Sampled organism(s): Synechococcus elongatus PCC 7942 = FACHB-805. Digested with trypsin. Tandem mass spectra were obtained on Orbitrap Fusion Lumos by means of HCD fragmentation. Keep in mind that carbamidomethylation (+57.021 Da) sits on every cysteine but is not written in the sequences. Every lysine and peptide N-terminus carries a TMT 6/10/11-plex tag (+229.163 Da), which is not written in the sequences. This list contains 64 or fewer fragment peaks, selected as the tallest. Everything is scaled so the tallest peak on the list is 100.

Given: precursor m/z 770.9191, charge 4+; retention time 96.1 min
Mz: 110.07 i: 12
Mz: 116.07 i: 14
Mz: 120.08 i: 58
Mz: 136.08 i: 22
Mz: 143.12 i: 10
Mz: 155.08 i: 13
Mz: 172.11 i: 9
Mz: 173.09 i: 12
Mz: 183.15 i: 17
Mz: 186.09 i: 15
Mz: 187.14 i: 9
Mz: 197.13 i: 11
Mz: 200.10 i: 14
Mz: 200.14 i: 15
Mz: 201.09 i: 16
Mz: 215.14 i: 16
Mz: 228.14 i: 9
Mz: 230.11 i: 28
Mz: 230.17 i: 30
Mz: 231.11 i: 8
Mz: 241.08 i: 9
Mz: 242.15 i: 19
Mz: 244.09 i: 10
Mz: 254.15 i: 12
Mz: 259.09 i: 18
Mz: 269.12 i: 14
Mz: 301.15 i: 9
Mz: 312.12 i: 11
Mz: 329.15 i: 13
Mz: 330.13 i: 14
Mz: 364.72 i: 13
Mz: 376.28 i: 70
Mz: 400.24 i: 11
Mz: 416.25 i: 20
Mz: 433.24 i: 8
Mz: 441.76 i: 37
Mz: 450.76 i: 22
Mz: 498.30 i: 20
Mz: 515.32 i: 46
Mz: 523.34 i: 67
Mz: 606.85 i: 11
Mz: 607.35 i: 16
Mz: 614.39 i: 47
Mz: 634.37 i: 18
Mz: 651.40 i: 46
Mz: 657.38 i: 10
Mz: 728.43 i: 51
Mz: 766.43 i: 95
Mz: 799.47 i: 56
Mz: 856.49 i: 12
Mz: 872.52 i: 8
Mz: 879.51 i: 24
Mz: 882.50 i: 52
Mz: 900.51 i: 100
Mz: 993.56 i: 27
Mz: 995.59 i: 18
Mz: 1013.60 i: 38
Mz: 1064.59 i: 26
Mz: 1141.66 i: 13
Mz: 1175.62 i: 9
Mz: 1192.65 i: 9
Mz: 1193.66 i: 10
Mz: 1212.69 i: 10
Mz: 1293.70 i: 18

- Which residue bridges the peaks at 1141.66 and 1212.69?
  Delta = 71.03; match: alanine (A) (residue mass 71.04).

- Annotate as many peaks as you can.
  - b6+, 900.51
- y4+, 766.43
- y1+, 376.28
- y2+, 523.34
- imm(F), 120.08
- b5+, 799.47
- b6-H2O+, 882.50
- b4+, 728.43
- b3+, 614.39
- y3+, 651.40
- b2+, 515.32
- b7+, 1013.60
- tag ion, 230.17
- int. TQ, 230.11
- y6+, 993.56
- y7+, 1064.59
- y5+, 879.51
- b1+, 416.25
- int. IQ, 242.15
- y9+, 1293.70
- b7-H2O+, 995.59
- y3-NH3+, 634.37
- int. EE, 259.09
- int. AE, 201.09
- int. TI, 215.14
- int. NI-CO, 200.14
- int. NA, 186.09
- int. AEE, 330.13
- int. QA, 200.10
- int. QAE, 329.15
- b8+, 1141.66
- int. AT-H2O, 155.08
- int. AT, 173.09
- int. AEE-H2O, 312.12
- int. TI-H2O, 197.13
- int. DQ, 244.09
- y8+ M+1, 1193.66
- b9+, 1212.69
- int. NI, 228.14
- y8+, 1192.65
- int. EE-H2O, 241.08
- int. TQA, 301.15
- int. TI-CO, 187.14
- int. QA-CO, 172.11
- y8-NH3+, 1175.62
- int. TQ M+1, 231.11
- a6+, 872.52

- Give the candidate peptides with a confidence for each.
  WVVNATIQAEEFGITQANIDQFK
Estimated confidence: 99%